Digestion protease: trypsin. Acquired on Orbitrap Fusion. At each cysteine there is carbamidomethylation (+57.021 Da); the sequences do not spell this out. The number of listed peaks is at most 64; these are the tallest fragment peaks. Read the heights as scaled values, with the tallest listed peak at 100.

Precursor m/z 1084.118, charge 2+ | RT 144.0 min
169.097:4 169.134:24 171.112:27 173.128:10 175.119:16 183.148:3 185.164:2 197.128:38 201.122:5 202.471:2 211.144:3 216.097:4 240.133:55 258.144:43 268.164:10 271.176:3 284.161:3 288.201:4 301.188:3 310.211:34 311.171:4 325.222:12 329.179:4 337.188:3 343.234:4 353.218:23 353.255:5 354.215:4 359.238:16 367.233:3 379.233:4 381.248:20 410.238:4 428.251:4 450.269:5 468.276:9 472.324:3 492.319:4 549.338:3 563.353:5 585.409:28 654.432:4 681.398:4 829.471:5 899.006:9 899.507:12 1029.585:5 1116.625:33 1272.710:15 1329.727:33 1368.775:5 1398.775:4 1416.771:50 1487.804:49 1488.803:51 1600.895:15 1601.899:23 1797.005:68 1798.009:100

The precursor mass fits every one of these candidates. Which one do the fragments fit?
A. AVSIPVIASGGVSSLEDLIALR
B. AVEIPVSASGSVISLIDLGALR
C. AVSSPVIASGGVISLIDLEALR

A
A count of matched b and y ions gives 18 for A, 5 for B and 7 for C.

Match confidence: 0.99
Peaks accounted for: 1798.009 is y18 isotope, 1797.005 is y18, 240.133 is b3-H2O, 1488.803 is y15 isotope, 1416.771 is y14, 1487.804 is y15, 258.144 is b3, 197.128 is int. PV, 310.211 is int. IPV, 1329.727 is y13, 1116.625 is y10, 585.409 is y5, 171.112 is b2, 169.134 is int. PV-CO, 1601.899 is y16 isotope, 353.218 is b4-H2O, 381.248 is int. PVIA, 359.238 is y3, 175.119 is y1, 1600.895 is y16, 1272.710 is y12, 899.507 is y18++ isotope, 173.128 is int. SI-CO, 899.006 is y18++, 468.276 is b5, 450.269 is b5-H2O, 1029.585 is y9, 829.471 is y7, 201.122 is int. SI, 1398.775 is y14-H2O, 288.201 is y2, 472.324 is y4, 549.338 is b6-H2O, 183.148 is int. IP-CO, 211.144 is int. IP, 271.176 is y2-NH3
Probable second peptide in the scan: SAGIVVADSPATLGEAVLEAIGK/2 at m/z 1084.59, with 216.097 is b3, 329.179 is b4, 428.251 is b5, 1368.775 is y14